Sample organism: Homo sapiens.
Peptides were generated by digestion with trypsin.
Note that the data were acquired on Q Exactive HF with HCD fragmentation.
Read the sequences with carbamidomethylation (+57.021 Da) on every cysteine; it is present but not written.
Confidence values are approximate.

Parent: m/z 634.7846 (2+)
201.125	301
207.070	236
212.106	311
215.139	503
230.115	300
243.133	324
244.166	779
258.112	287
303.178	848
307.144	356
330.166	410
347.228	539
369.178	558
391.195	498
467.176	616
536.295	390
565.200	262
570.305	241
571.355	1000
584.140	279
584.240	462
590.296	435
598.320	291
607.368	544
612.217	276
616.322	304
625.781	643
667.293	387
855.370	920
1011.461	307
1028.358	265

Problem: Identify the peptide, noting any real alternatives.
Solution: QEGVSTK[+72.0211]CCK [90%]

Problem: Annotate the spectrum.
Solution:
230.115  a2
258.112  b2
307.144  y2
467.176  y3
625.781  prec-H2O++
667.293  y4
855.370  y6
1011.461  y8

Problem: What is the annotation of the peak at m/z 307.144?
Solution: Peak m/z 307.144 -> y2: the last 2 residues (CK), charge 1+.

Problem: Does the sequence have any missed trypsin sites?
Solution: No.

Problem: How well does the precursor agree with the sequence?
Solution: Theoretical m/z = 634.7841, thus error = +0.8 ppm.

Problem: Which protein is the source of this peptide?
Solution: General transcription factor 3C polypeptide 1 (GTF3C1, Q12789), residues 647 to 656.